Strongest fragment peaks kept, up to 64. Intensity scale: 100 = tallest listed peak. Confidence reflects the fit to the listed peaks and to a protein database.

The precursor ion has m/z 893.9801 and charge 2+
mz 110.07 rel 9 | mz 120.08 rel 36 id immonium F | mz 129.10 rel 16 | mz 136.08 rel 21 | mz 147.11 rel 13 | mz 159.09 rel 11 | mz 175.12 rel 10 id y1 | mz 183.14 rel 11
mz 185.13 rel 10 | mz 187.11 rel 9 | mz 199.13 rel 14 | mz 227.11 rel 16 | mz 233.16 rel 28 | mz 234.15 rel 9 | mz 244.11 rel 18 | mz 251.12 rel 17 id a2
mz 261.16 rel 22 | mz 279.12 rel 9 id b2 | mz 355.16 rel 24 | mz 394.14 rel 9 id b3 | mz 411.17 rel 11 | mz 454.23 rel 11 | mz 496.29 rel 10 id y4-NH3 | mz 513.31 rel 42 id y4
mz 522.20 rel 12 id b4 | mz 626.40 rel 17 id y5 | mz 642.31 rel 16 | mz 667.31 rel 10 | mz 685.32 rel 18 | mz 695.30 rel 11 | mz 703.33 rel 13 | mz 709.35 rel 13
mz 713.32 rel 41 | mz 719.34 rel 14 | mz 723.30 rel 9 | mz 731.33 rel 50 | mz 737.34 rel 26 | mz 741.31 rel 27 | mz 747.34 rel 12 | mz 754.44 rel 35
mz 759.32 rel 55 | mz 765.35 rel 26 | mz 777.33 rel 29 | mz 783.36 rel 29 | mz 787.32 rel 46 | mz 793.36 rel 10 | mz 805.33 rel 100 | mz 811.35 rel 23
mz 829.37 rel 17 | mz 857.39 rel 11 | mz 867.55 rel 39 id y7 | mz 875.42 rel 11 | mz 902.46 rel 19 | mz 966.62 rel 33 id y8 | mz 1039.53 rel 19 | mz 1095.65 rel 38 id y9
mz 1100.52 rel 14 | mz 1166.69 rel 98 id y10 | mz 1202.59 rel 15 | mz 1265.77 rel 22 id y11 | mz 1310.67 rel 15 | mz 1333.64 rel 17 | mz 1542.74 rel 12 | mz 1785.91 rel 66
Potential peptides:
1. FMDQVAEVIQLPLQR	near certain, 99%
Modified residues: none
Mass error: +0.5 ppm
Explained intensity: 27%
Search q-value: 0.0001
Measured neutral mass: 1785.946 Da
Stretches of unproven order: F1-M2, I9-Q10, P12-Q14

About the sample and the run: The peptides result from digestion with trypsin.